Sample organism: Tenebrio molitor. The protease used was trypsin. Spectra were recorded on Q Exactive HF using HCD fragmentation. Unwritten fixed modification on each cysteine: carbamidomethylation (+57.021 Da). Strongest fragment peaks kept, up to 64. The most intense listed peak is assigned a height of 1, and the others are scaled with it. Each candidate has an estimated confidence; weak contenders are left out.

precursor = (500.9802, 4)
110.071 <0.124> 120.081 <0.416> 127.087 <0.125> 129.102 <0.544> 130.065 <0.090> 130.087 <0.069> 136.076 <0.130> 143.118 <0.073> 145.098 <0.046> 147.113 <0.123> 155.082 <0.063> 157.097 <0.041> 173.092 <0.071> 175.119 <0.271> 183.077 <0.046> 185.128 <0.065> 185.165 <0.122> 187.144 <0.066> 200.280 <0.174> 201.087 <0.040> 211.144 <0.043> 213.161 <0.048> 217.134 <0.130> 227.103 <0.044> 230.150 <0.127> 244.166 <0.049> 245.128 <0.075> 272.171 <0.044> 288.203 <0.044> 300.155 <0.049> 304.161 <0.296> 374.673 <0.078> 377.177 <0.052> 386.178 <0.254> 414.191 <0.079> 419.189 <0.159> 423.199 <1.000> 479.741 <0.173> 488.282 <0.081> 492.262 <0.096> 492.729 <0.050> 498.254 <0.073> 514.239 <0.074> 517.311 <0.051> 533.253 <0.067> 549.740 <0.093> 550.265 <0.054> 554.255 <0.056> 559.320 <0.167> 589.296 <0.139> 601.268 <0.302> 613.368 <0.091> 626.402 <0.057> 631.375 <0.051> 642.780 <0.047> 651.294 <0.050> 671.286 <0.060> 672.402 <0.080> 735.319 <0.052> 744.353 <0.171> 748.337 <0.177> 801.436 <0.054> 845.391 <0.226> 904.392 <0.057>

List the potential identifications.
RNDFQQDHGWQGLDER
ID confidence: firm

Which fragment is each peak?
120.081 is immonium F | 304.161 is y2 | 175.119 is y1 | 386.178 is b3 | 419.189 is y3 | 589.296 is y5 | 110.071 is immonium H | 549.740 is b9(2+) | 533.253 is b4 | 904.392 is b7 | 735.319 is b12(2+) | 642.780 is b10(2+)